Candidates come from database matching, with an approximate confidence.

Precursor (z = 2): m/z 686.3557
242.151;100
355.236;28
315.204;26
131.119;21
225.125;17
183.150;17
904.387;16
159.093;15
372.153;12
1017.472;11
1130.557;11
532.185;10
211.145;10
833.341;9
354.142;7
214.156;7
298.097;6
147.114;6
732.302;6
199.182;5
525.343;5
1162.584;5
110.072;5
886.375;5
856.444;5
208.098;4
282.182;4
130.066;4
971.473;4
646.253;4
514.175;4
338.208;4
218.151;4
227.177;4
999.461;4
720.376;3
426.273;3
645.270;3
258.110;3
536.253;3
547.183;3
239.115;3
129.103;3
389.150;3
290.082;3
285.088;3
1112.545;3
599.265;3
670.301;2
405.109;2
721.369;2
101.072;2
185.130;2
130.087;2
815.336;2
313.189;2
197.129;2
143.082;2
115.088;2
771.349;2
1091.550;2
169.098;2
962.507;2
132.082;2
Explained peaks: [(101.072, "imm Q"), (110.072, "imm H"), (185.130, "int(IA)"), (199.182, "int(II-CO)"), (214.156, "a2"), (225.125, "b2-NH3"), (227.177, "int(II)"), (239.115, "int(HT)"), (242.151, "b2"), (298.097, "int(C[Carbamidomethyl]H)"), (338.208, "b3-NH3"), (354.142, "y3-H2O"), (355.236, "b3"), (372.153, "y3"), (426.273, "int(QIIA)"), (514.175, "y4-H2O"), (532.185, "y4"), (645.270, "y5"), (732.302, "y6"), (815.336, "y7-H2O"), (886.375, "y8-H2O"), (904.387, "y8"), (999.461, "y9-H2O"), (1017.472, "y9"), (1112.545, "y10-H2O"), (1130.557, "y10")]
Proposed peptide: IQIIATSLC[Carbamidomethyl]HTD - 99%
Mass error: +7.6 ppm; Cleavages seen: 7 of 11; Source protein: All-trans-retinol dehydrogenase [NAD(+)] ADH4 (ADH4, P08319)
Likely also present: AADC[Carbamidomethyl]EVEQWDSDEPIPAK [z=3] - b2 143.082, y1 147.114, y2 218.151, b3 258.110, y3 315.204, y5 525.343, b5 547.183, b6 646.253, y8 856.444, y9 971.473

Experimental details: Derived from Homo sapiens. The sample: method: Q Exactive, LC-MS/MS. For these spectra the fragmentation method was HCD.